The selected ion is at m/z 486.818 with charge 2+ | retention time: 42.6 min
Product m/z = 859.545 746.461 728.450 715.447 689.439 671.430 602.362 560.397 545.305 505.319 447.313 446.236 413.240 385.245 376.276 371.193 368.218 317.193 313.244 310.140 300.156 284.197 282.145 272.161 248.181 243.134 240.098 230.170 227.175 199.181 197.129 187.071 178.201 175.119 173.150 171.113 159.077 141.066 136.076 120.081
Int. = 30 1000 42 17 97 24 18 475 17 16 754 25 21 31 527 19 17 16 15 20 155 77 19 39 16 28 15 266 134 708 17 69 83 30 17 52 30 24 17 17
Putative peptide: LIGELAK(tmt) (prob. 0.99)
Explained intensity: 91%
Bond coverage: 6 of 6
Protein's organism: Mus musculus
Ions assigned: y1 +K(tmt) = 376.276 | y2 +A = 447.313 | y3 +L = 560.397 | y4 +E = 689.439 | y5 +G = 746.461 | y6 +I = 859.545 | b2 +LI = 227.175 | b3 +G = 284.197 | b4 +E = 413.240 | y4-H2O = 671.430 | y5-H2O = 728.450 | a2 = 199.181 | a4 = 385.245 | internal GE-CO = 159.077 | internal IG = 171.113 | internal GE = 187.071 | internal EL = 243.134 | internal IGE-H2O = 282.145 | internal IGE = 300.156 | internal GELA = 371.193 | cleaved tag = 230.170

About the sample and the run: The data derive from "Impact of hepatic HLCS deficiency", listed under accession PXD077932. The sample material stems from Mus musculus. Experimental condition: run type: fraction series; material: liver; genotype: Hlcs floxed; time: 24 h fasted; tmt mix: eGFP-injected control and iCre-injected Hlcs liver knockout; fraction: 3. Proteins were subjected to digestion with trypsin. Measured on Orbitrap Fusion Lumos (HCD).